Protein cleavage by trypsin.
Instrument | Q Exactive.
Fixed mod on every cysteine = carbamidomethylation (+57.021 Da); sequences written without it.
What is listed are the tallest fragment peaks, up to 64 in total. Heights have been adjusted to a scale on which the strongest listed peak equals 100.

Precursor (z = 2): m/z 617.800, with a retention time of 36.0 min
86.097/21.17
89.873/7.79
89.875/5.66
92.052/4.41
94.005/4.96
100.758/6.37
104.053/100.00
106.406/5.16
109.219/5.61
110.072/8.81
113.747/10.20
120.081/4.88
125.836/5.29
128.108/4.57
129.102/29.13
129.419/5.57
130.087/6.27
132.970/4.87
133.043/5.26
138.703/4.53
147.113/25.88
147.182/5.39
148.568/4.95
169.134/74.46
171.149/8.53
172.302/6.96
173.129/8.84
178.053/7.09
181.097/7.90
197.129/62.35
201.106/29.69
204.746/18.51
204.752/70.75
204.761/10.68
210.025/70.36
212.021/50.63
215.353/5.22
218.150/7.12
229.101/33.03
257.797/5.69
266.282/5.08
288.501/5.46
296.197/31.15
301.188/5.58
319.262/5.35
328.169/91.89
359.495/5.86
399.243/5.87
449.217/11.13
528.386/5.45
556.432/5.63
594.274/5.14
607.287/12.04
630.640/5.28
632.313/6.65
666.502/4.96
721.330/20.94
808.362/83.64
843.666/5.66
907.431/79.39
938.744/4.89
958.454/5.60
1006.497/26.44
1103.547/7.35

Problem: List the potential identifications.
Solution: MPVVSNSACAAK, 0.99

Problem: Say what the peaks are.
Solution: y1 (147.11), y2 (218.15), y4 (449.22), y6 (607.29), y7 (721.33), y8 (808.36), y9 (907.43), y10 (1006.50), y11 (1103.55), b2 (229.10), b3 (328.17), y1-18 (129.10), y1-17 (130.09), a2 (201.11), internal PV-28 (169.13), internal PV (197.13), internal PVV (296.20), imm(M) (104.05), imm(C(cam)) (133.04)

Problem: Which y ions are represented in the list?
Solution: y1, y2, y4, y6, y7, y8, y9, y10 and y11.

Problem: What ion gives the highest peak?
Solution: You are looking at imm(M) at m/z 104.053, which corresponds to the immonium ion of methionine.

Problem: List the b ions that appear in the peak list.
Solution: b2 and b3.